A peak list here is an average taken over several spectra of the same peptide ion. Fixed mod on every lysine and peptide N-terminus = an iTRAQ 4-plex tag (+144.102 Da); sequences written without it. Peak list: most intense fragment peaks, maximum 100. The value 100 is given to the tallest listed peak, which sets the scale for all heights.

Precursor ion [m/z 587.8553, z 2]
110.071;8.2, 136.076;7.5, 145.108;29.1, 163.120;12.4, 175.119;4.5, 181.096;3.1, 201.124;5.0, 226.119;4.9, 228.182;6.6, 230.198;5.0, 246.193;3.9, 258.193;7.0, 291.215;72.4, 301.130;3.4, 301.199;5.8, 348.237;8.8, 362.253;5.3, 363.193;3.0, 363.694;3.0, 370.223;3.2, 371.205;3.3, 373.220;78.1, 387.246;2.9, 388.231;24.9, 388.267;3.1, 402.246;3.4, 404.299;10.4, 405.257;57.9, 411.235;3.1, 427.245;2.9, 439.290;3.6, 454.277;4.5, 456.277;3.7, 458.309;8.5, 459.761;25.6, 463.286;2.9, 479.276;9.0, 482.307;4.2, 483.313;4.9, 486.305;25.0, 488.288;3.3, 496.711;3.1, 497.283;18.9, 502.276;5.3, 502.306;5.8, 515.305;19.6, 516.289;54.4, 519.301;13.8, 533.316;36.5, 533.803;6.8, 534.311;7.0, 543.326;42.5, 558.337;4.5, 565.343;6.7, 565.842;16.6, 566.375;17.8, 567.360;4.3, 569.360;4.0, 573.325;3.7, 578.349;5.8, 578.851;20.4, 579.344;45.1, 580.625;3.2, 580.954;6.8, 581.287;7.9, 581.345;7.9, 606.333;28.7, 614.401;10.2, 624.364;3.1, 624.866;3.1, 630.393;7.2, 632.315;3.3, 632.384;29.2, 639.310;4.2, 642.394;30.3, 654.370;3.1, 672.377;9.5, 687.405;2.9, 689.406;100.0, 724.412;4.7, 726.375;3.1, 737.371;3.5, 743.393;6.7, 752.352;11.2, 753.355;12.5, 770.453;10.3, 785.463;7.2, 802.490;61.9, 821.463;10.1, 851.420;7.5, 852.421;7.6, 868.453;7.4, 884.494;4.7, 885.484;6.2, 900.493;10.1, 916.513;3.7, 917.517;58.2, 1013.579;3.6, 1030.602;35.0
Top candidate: IDLGVQNK
Confidence in the match: 99%
Could also be: -
Chemical formula: C46[13C]6H91N13[15N]2O15 | Monoisotopic mass: 1173.6961 Da | Order not fixed by the main ion series: none
Peak identities: 145.108 -> tag ion, 230.198 -> a1, 258.193 -> b1, 291.215 -> y1, 373.220 -> b2, 387.246 -> y2-H2O, 388.231 -> y2-NH3, 405.257 -> y2, 458.309 -> a3, 486.305 -> b3, 515.305 -> y3-H2O, 516.289 -> y3-NH3, 533.316 -> y3, 534.311 -> y3 13C, 543.326 -> b4, 578.851 -> p-H2O^2, 579.344 -> p-NH3^2, 614.401 -> a5, 632.384 -> y4, 642.394 -> b5, 672.377 -> y5-NH3, 689.406 -> y5, 770.453 -> b6, 785.463 -> y6-NH3, 802.490 -> y6, 884.494 -> b7, 900.493 -> y7-NH3, 917.517 -> y7

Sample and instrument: The origin of the sample is Plasmodium falciparum. Peptides were fragmented with HCD.